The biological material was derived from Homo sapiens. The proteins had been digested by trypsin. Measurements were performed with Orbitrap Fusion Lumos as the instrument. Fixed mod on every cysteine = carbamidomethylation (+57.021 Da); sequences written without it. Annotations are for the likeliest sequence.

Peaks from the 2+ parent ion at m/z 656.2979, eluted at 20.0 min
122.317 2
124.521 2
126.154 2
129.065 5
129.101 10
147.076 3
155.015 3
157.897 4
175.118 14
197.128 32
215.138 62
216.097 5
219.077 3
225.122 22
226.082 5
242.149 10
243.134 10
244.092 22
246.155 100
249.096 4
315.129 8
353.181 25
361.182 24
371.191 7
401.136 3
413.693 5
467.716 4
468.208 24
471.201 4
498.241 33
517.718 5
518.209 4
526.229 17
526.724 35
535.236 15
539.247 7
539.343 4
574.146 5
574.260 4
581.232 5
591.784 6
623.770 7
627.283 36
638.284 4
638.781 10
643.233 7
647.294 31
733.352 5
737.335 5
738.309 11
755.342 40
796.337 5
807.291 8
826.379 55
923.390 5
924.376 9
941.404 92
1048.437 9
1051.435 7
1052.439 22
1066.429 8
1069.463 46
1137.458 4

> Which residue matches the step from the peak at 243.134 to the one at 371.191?
Taking the difference yields 128.057, in agreement with glutamine (Q), residue mass 128.059.

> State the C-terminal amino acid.
Arginine, i.e. R.

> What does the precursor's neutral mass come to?
The neutral mass is 1310.581 Da, from (m/z − 1.00728) × 2.

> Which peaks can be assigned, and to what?
175.118 y1 +R
246.155 y2 +A
361.182 y3 +D
498.241 y4 +H
627.283 y5 +E
755.342 y6 +Q
826.379 y7 +A
413.693 y7 2+
941.404 y8 +D
471.201 y8 2+
1069.463 y9 +Q
535.236 y9 2+
243.134 b2 +EL
371.191 b3 +Q
737.335 y6-H2O
738.309 y6-NH3
923.390 y8-H2O
924.376 y8-NH3
1052.439 y9-NH3
526.229 y9-H2O 2+
526.724 y9-NH3 2+
225.122 b2-H2O
353.181 b3-H2O
468.208 b4-H2O
539.247 b5-H2O
1048.437 b9-H2O
215.138 a2
647.294 prec-H2O 2+
216.097 int QD-CO
242.149 int LQ
244.092 int QD
315.129 int QDA

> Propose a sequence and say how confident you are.
ELQDAQEHDAR
Conf.: firm

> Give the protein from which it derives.
Tyrosine-protein phosphatase non-receptor type 23 (PTPN23, Q9H3S7), residues 1197 to 1207.

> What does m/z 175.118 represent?
Ion y1 is the peak at m/z 175.118: the last residue (R), charge 1+.